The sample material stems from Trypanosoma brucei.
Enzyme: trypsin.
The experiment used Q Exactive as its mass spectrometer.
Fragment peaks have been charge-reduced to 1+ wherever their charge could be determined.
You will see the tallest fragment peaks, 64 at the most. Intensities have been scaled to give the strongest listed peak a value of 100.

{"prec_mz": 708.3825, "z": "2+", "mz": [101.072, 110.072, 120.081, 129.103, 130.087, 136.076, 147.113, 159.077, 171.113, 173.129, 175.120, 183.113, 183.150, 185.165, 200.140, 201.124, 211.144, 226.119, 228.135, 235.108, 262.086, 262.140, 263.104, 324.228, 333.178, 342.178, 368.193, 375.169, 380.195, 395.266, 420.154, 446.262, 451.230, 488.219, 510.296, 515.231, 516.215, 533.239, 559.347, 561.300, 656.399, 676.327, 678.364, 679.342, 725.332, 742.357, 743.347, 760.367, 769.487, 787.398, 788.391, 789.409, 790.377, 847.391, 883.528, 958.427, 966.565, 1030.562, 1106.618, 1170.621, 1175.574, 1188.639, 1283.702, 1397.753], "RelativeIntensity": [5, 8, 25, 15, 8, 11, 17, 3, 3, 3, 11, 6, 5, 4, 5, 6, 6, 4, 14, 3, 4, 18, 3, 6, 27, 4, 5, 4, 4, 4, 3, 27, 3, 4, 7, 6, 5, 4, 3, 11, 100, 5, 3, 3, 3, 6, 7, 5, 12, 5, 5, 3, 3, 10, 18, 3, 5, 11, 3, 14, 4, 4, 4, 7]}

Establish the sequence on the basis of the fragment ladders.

Precursor m/z 708.3825 at 2+ works out to 1414.750 Da neutral mass.

Stepping through the y ions from the C-terminus, beginning from water plus a proton (19.018):
y1 147.113: +128.095 = K
y2 262.140: +115.027 = D
y3 333.178: +71.038 = A
y4 446.262: +113.084 = L/I
y5 559.347: +113.085 = L/I
y6 656.399: +97.052 = P
y7 769.487: +113.088 = L/I
y8 883.528: +114.041 = N
y9 1030.562: +147.034 = M(+15.99)
y11 1188.639: +158.077 = tentatively A + S, or G + T, order unknown
From the last y ion to the intact peptide (MH+): 227.12 = tentatively A + R, or L/I + N, or Q + V, order unknown

b series, N-terminal residue first, counted from a proton (1.007):
b ion 228.135: +227.128 = tentatively A + R, or L/I + N, or Q + V, order unknown
b ion 533.239: +305.104 = a stretch of undetermined residues
b ion 760.367: +227.128 = tentatively A + R, or L/I + N, or Q + V, order unknown

What the steps support is [gap 227.128][gap 158.077]M[+15.9949]NLPLLADK; they leave the rest open. Each L may be isoleucine.

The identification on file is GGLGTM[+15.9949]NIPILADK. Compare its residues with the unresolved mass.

The gap of 227.128 is GGL, calculated 227.127.
The gap of 158.077 is GT, calculated 158.069.
Its calculated mass is 1414.749 Da, and the precursor gives 1414.750.

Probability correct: 99%
Fragment assignments:
- 129.103: y1-H2O+
- 130.087: y1-NH3+
- 147.113: y1+
- 159.077: internal GT
- 171.113: internal GL
- 183.150: internal IP-CO
- 200.140: a3+
- 211.144: internal IP
- 228.135: b3+
- 262.086: internal M[+15.9949]N
- 262.140: y2+
- 324.228: internal IPI
- 333.178: y3+
- 368.193: b5-H2O+
- 375.169: internal M[+15.9949]NI
- 395.266: internal PILA
- 420.154: internal GTM[+15.9949]N
- 446.262: y4+
- 510.296: internal PILAD
- 515.231: b6-H2O+
- 533.239: b6+
- 559.347: y5+
- 656.399: y6+
- 742.357: b8-H2O+
- 743.347: b8-NH3+
- 760.367: b8+
- 769.487: y7+
- 883.528: y8+
- 966.565: y9-CH4SO+
- 1030.562: y9+
- 1170.621: y11-H2O+
- 1188.639: y11+
- 1283.702: y12-H2O+